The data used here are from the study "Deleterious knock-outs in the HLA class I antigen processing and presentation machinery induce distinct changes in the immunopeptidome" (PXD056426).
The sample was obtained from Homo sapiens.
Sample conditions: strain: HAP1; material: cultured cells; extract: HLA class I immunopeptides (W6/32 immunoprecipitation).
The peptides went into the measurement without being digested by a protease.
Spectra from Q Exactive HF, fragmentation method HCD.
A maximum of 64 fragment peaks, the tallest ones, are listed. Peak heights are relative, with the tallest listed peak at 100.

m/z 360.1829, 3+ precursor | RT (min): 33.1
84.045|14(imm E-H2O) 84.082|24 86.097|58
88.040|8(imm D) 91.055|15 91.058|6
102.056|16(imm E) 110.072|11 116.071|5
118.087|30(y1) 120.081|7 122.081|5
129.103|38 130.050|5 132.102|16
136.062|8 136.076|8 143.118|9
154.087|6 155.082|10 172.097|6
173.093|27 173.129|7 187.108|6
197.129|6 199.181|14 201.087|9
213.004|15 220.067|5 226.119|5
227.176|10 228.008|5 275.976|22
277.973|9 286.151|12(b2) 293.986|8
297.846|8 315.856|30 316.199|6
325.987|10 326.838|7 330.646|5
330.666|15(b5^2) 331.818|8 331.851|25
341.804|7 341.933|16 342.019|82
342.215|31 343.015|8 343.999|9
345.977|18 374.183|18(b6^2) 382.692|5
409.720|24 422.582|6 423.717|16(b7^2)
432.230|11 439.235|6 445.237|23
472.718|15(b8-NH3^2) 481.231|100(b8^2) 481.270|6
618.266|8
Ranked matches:
#1 REMSRSVDV, secure, 98%
Mods: none
Monoisotopic mass: 1077.5237 Da
Error: +2.9 ppm
Bond coverage: 5 of 8
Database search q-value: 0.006
Protein match: Coatomer subunit epsilon (COPE, O14579)
Protein positions: 106-114
Order taken from the database: R1-E2, M3-R5